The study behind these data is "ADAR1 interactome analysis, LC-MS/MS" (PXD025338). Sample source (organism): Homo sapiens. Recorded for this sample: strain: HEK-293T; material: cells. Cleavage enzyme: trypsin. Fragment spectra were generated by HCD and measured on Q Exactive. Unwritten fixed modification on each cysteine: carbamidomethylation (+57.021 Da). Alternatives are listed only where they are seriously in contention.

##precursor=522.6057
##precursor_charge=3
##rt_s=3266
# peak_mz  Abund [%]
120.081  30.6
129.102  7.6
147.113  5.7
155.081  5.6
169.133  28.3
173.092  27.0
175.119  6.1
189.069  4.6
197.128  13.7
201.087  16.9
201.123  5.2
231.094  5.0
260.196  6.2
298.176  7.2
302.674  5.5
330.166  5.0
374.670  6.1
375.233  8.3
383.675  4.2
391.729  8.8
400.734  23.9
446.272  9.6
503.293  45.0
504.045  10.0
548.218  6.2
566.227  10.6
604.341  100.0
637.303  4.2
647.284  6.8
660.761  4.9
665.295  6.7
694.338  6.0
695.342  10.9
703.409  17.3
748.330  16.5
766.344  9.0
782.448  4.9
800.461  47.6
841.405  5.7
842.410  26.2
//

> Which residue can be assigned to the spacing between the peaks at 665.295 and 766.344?
Measured gap 101.049 versus residue mass 101.048: a match to threonine (T).

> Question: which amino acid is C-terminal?
Arginine (R)

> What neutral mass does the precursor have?
Computed: 1564.795 Da. Method: (m/z − 1.00728) × 3.

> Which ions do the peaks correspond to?
175.119 is y_1, 375.233 is y_3, 446.272 is y_4, 503.293 is y_5, 604.341 is y_6, 302.674 is y_6 2+, 703.409 is y_7, 800.461 is y_8, 400.734 is y_8 2+, 189.069 is b_2, 566.227 is b_5, 665.295 is b_6, 766.344 is b_7, 782.448 is y_8-H2O, 391.729 is y_8-H2O 2+, 548.218 is b_5-H2O, 647.284 is b_6-H2O, 748.330 is b_7-H2O, 637.303 is a_6, 169.133 is int(PV-CO), 197.128 is int(PV), 201.123 is int(VT), 298.176 is int(VTP), 330.166 is int(TEV), 120.081 is immonium F

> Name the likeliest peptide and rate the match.
MGFTEVTPVTGASLR (confidence 99%)

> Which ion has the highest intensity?
Identity of m/z 604.341: y_6 - the last 6 residues (TGASLR), charge 1+.

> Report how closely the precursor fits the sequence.
The m/z should be 522.6046 in theory, so the error is +2.1 ppm.

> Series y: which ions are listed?
y1, y3, y4, y5, y6, y7 and y8.

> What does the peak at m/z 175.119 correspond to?
The ion observed at m/z 175.119 is y_1. It represents the last residue (R), charge 1+.